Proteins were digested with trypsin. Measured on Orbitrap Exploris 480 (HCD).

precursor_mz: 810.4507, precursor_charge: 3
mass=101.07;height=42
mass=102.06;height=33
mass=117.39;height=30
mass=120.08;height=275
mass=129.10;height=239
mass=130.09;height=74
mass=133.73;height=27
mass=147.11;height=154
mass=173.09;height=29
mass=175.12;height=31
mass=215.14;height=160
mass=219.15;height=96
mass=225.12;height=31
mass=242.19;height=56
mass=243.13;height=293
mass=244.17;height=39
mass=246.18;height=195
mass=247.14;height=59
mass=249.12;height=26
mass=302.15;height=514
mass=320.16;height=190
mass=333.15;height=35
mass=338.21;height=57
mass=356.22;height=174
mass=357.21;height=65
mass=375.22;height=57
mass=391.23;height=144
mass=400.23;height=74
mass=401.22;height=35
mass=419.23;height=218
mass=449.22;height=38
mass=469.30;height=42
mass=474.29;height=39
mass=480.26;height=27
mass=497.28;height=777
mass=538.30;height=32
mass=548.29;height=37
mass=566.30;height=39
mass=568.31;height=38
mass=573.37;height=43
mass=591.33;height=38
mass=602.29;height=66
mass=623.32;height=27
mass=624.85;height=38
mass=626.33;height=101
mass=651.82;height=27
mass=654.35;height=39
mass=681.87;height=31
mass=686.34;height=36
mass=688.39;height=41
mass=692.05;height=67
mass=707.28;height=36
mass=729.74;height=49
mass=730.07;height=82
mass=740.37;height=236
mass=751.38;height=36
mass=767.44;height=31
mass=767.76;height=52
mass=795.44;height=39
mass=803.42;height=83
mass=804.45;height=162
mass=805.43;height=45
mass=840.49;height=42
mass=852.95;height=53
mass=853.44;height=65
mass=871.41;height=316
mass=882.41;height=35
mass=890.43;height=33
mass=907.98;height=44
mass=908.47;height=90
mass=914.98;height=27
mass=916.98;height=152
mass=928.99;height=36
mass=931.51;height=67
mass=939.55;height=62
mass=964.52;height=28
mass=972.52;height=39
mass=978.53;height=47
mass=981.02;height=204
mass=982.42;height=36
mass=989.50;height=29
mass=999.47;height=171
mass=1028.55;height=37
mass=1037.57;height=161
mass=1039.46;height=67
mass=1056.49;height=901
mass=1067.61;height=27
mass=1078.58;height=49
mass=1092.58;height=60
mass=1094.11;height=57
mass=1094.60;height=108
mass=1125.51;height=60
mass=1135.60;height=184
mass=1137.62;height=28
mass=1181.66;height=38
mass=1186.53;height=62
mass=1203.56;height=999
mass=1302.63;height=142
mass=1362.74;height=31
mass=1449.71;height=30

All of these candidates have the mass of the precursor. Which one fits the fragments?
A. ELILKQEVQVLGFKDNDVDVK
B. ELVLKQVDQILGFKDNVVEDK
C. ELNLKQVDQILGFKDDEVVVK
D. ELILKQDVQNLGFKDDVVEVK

Candidate D: ELILKQDVQNLGFKDDVVEVK. b and y ions matched to peaks: 11 for A, 4 for B, 16 for C and 30 for D.

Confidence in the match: 0.99
Fragment annotation: b2 = 243.13; Imm-F = 120.08; y1-H2O = 129.10; y17²⁺ = 981.02; y2 = 246.18; y10 = 1135.60; b3 = 356.22; parent-H2O³⁺ = 804.45; y18²⁺ = 1037.57; a2 = 215.14; y1 = 147.11; y16²⁺ = 916.98; y16-NH3²⁺ = 908.47; y7 = 803.42; y19³⁺ iso1 = 730.07; y1-NH3 = 130.09; y18³⁺ = 692.05; y8 = 931.51; y3-H2O = 357.21; y15²⁺ iso1 = 853.44; b8 = 939.55; b19²⁺ = 1092.58; y19²⁺ = 1094.11; b3-H2O = 338.21; y3 = 375.22; y15²⁺ = 852.95; y19³⁺ = 729.74; y9 = 1078.58; b17²⁺ = 978.53; y16-H2O²⁺ = 907.98; y5 = 573.37; b4 = 469.30; b7 = 840.49; Imm-Q = 101.07; y6 = 688.39; y14²⁺ = 795.44; y4 = 474.29; y17-NH3²⁺ = 972.52; b10 = 1181.66; b10²⁺ = 591.33; y11²⁺ = 624.85; y18-H2O²⁺ = 1028.55; b16²⁺ = 928.99; a1 = 102.06; y20³⁺ = 767.44; y12²⁺ = 681.87; y12 = 1362.74; b2-H2O = 225.12; b9 = 1067.61
Likely also present: ATFVFGQMNEPPGAR, 2+, precursor 811.39. Ions: b2 = 173.09; y1 = 175.12; b3 = 320.16; y4 = 400.23; b4 = 419.23; y5 = 497.28; b5 = 566.30; b6 = 623.32; y6 = 626.33; y7 = 740.37; b7 = 751.38; y8 = 871.41; y9 = 999.47; y10 = 1056.49; b10 = 1125.51; y11 = 1203.56; y12 = 1302.63; y13 = 1449.71